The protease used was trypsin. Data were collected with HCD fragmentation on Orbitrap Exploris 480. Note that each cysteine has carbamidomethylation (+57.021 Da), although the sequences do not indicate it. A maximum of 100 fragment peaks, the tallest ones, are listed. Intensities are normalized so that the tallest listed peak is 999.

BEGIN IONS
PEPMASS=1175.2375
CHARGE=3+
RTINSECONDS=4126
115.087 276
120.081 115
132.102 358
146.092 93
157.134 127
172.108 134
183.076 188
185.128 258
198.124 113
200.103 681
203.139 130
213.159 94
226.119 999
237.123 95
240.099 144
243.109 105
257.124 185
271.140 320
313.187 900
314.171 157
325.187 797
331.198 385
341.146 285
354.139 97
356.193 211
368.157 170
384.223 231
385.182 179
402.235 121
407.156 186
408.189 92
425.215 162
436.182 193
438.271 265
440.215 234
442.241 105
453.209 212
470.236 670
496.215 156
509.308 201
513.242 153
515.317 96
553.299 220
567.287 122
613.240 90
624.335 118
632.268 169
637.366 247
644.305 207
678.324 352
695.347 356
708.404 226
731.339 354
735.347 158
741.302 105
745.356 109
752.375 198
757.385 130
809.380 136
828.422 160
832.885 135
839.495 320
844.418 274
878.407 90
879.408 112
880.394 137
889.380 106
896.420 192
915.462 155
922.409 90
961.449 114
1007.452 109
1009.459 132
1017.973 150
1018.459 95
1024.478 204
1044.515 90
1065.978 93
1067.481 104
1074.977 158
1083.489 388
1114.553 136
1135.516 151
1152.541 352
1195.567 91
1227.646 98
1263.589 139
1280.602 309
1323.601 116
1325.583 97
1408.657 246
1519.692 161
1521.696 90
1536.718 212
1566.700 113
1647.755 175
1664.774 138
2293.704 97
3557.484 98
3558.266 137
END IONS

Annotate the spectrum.
132.102 y1 +L, 203.139 y2 +A, 331.198 y3 +Q, 402.235 y4 +A, 515.317 y5 +L, 839.495 y8 +PQV, 185.128 b2 +LA, 356.193 b4 +GN, 470.236 b5 +N, 567.287 b6 +P, 695.347 b7 +Q, 752.375 b8 +G, 896.420 b10 +GS, 1024.478 b11 +Q, 1152.541 b12 +Q, 1280.602 b13 +Q, 1408.657 b14 +Q, 1536.718 b15 +Q, 1664.774 b16 +Q, 313.187 y3-H2O, 314.171 y3-NH3, 384.223 y4-H2O, 1227.646 y12-H2O, 453.209 b5-NH3, 678.324 b7-NH3, 735.347 b8-NH3, 878.407 b10-H2O, 1007.452 b11-NH3, 1135.516 b12-NH3, 1519.692 b15-NH3, 1647.755 b16-NH3, 157.134 a2, 442.241 a5, 243.109 int(AGN), 271.140 int(AQA), 325.187 int(PQV), 341.146 int(DPQ), 385.182 int(QQQ), 407.156 int(SGFD), 438.271 int(PQVL), 440.215 int(DPQV), 509.308 int(PQVLA), 513.242 int(QQQQ), 637.366 int(PQVLAQ), 120.081 Imm-F

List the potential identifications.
{"LAGNNPQGGSQQQQQQQQNMLSGFDPQVLAQAL": "near certain"}

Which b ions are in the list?
b2, b4, b5, b6, b7, b8, b10, b11, b12, b13, b14, b15 and b16.

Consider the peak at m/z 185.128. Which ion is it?
That peak, m/z 185.128, is b2: the first 2 residues (LA), charge 1+.